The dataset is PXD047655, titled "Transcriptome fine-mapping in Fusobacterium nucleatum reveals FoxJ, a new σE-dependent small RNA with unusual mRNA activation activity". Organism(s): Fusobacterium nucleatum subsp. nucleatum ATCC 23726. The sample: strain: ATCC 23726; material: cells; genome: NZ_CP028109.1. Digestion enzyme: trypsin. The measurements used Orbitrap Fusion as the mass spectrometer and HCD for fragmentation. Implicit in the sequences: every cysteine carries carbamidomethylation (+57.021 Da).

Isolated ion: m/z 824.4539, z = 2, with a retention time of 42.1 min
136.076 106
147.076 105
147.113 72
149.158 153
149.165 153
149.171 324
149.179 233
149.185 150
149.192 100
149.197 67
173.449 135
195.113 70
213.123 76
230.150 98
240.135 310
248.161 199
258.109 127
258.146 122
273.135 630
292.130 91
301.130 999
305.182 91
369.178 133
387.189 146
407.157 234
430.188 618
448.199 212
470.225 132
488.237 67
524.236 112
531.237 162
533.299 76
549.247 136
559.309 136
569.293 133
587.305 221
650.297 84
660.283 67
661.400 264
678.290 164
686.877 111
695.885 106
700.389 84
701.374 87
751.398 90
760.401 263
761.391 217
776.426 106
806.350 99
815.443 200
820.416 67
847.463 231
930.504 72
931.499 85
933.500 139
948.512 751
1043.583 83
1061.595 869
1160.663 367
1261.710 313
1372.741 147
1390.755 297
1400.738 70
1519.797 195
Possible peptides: {"KEETVLTADRGTVTK": 0.99}
PTMs: none | Precursor mass error: +5.7 ppm | Matched intensity: 52% | Bonds covered: 11 of 14 | Species: Fusobacterium nucleatum
Fragment assignments:
mz,ion
147.11,y1
248.16,y2
661.40,y6
776.43,y7
847.46,y8
948.51,y9
1061.60,y10
1160.66,y11
1261.71,y12
1390.76,y13
695.89,y13^2+
1519.80,y14
760.40,y14^2+
258.15,b2
387.19,b3
488.24,b4
587.31,b5
700.39,b6
1400.74,b13
751.40,b14^2+
930.50,y9-H2O
1043.58,y10-H2O
1372.74,y13-H2O
686.88,y13-H2O^2+
240.14,b2-H2O
369.18,b3-H2O
470.23,b4-H2O
569.29,b5-H2O
230.15,a2
559.31,a5
815.44,precursor-H2O^2+
931.50,y9-H2O isotope